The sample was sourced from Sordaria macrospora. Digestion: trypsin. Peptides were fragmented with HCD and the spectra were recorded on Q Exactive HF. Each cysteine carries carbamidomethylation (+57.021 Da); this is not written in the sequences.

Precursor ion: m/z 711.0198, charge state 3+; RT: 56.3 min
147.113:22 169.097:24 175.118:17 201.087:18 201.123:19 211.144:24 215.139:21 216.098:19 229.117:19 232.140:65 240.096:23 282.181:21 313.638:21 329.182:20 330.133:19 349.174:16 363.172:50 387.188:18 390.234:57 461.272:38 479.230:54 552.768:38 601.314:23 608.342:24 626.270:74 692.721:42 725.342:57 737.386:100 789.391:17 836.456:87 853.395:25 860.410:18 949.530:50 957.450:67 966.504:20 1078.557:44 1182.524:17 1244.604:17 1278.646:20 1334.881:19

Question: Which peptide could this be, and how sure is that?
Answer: VHGM[Oxidation]ANVQAEELVEFASGVK
Match probability: 99%

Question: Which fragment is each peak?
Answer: 147.113 (y(1)); 201.087 (AE internal); 201.123 (VE-28 internal); 216.098 (ASG internal); 229.117 (VE internal); 313.638 (b(6)^2); 363.172 (b(7)^2); 390.234 (y(4)); 461.272 (y(5)); 608.342 (y(6)); 626.270 (b(6)); 725.342 (b(7)); 737.386 (y(7)); 836.456 (y(8)); 853.395 (b(8)); 949.530 (y(9)); 1078.557 (y(10)); 1182.524 (b(11)); 1278.646 (y(12))

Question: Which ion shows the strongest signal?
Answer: The ion y(7) gives the peak at m/z 737.386; it corresponds to the last 7 residues (EFASGVK), charge 1+.